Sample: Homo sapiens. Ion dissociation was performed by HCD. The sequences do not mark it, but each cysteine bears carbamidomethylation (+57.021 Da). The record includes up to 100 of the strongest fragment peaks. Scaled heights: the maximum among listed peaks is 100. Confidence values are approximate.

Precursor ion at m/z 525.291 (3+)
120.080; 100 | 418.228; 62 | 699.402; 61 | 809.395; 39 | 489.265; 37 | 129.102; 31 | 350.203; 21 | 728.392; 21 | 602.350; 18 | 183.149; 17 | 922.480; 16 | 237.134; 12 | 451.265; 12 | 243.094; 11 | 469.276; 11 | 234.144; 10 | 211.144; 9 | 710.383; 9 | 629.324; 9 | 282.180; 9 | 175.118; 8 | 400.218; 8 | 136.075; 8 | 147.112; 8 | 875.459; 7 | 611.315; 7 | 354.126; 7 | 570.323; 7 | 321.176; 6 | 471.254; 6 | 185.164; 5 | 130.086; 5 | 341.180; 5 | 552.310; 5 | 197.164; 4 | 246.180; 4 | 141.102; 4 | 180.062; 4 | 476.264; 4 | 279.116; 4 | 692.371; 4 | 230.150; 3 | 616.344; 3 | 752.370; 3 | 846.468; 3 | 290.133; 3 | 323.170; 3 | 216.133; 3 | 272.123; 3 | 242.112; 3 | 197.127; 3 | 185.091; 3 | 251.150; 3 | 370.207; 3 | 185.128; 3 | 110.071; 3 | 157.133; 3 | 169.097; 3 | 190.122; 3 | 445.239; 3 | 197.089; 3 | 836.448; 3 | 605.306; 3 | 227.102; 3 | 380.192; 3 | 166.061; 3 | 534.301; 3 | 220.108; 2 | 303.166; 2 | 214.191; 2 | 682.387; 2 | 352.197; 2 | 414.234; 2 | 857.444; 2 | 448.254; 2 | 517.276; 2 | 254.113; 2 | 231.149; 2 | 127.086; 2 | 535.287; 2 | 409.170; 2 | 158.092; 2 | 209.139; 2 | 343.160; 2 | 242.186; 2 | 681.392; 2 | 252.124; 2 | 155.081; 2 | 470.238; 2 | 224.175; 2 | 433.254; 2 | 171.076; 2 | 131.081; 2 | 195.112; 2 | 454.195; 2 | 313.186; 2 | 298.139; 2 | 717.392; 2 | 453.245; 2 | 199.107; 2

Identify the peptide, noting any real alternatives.
ASTKGPSVFPLAPSSK [firm, 99%]

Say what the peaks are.
147.112 [y1], 234.144 [y2], 321.176 [y3], 418.228 [y4], 489.265 [y5], 602.350 [y6], 699.402 [y7], 350.203 [y7++], 846.468 [y8], 445.239 [b5], 629.324 [b7], 728.392 [b8], 875.459 [b9], 129.102 [y1-H2O], 130.086 [y1-NH3], 216.133 [y2-H2O], 303.166 [y3-H2O], 400.218 [y4-H2O], 471.254 [y5-H2O], 681.392 [y7-H2O], 242.112 [b3-H2O], 370.207 [b4-H2O], 611.315 [b7-H2O], 710.383 [b8-H2O], 857.444 [b9-H2O], 534.301 [b11-H2O++], 131.081 [a2], 127.086 [internal-GP-CO], 141.102 [internal-AP-CO], 155.081 [internal-GP], 157.133 [internal-LA-CO], 169.097 [internal-AP], 183.149 [internal-PL-CO], 185.091 [internal-PS], 185.128 [internal-LA], 211.144 [internal-PL], 230.150 [internal-TK], 254.113 [internal-PSS-H2O], 272.123 [internal-PSS], 282.180 [internal-PLA], 341.180 [internal-GPSV], 343.160 [internal-APSS], 120.080 [Imm-F]